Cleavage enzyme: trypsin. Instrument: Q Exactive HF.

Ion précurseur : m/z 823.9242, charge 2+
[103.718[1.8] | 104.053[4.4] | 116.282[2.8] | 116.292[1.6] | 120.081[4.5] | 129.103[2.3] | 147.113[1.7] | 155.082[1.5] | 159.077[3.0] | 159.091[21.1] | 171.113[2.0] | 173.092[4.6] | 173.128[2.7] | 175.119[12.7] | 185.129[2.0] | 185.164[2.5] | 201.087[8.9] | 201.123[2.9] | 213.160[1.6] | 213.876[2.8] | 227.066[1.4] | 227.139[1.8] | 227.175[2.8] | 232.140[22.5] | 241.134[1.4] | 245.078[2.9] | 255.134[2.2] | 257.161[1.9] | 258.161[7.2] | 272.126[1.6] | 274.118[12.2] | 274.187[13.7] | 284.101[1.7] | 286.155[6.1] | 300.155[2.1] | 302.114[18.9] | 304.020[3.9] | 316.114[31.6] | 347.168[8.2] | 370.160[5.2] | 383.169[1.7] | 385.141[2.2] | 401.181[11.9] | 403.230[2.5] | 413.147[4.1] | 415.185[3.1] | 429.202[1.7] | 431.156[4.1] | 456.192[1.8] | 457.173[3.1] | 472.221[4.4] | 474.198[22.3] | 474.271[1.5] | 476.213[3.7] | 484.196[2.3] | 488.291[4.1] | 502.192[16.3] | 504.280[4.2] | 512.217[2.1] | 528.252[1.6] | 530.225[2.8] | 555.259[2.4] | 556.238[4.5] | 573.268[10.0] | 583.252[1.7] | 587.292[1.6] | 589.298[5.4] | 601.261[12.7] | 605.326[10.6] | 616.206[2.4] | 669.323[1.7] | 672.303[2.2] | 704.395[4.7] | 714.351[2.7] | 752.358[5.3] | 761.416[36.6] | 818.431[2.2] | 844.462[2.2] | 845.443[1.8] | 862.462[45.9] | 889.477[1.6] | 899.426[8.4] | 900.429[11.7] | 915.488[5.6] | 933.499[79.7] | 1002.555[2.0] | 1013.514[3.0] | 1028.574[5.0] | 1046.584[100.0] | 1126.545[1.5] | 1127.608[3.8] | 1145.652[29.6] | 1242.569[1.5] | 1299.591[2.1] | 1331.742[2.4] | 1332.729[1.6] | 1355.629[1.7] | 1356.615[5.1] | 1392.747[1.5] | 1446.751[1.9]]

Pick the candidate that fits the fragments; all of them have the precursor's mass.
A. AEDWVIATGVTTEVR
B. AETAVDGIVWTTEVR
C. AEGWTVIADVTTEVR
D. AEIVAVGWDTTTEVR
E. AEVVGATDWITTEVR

A, i.e. AEDWVIATGVTTEVR. Count of matched b and y ions: 18 for A, 7 for B, 8 for C, 7 for D and 8 for E.

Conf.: 99%
Ions assigned:
| m/z | ion |
|---|---|
| 1046.584 | y(10) |
| 933.499 | y(9) |
| 862.462 | y(8) |
| 761.416 | y(7) |
| 316.114 | b(3) |
| 1145.652 | y(11) |
| 474.198 | a(4) |
| 159.091 | imm(W) |
| 302.114 | int DW |
| 502.192 | b(4) |
| 274.187 | y(2) |
| 601.261 | b(5) |
| 175.119 | y(1) |
| 274.118 | int DW-CO |
| 401.181 | int DWV |
| 605.326 | y(5) |
| 573.268 | a(5) |
| 201.087 | b(2) |
| 258.161 | int WV-CO |
| 286.155 | int WV |
| 915.488 | y(9)-H2O |
| 1028.574 | y(10)-H2O |
| 704.395 | y(6) |
| 173.092 | a(2) |
| 504.280 | y(4) |
| 413.147 | int EDW-H2O |
| 431.156 | int EDW |
| 159.077 | int TG |
| 201.123 | int VT |
| 245.078 | int ED |
| 530.225 | int EDWV |
| 714.351 | b(6) |
| 173.128 | int VT-CO |
| 403.230 | y(3) |
| 185.164 | int VI-CO |
| 1331.742 | y(12) |
| 185.129 | int IA |
| 257.161 | y(2)-NH3 |
| 1446.751 | y(13) |
| 845.443 | y(8)-NH3 |
| 583.252 | b(5)-H2O |
| 213.160 | int VI |
| 227.066 | int ED-H2O |